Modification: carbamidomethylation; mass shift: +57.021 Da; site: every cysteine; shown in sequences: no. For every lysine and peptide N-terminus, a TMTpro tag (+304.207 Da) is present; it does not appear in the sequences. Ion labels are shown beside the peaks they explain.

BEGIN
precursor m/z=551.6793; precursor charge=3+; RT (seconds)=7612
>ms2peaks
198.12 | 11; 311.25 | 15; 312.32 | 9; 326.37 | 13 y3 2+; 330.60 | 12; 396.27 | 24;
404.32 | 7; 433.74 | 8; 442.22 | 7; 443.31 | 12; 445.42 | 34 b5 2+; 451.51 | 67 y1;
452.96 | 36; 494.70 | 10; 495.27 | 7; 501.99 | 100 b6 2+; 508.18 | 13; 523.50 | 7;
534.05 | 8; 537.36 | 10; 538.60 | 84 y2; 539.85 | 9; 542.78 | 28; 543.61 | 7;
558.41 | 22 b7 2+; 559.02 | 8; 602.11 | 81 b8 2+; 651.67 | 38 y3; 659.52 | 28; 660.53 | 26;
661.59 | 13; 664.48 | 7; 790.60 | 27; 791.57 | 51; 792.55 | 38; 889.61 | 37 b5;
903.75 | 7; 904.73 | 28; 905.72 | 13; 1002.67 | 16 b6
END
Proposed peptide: WLGDLILSK - 99%
Modified residues: only the fixed ones
Chemical formula: C66[13C]14H131N13[15N]4O19
Monoisotopic mass: 1652.0158 Da
Explained intensity: 50%
Bond coverage: 4 of 8
Source protein: Polycomb protein EED (Eed, Q921E6)
Residues: 314-322
Precursor neutral mass: 1652.016 Da
Stretches of unproven order: W1-L5

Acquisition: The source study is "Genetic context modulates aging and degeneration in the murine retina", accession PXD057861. The sample was obtained from Mus musculus. Recorded for this sample: material: retina; mixed conditions: nine mouse strains at 4, 12 and 18 months, both sexes, plus pooled carrier channel. Proteins were cut into peptides with trypsin. Acquisition details: instrument Orbitrap Eclipse, fragmentation CID. Fragments were measured at unit resolution, so match them within 0.5 m/z.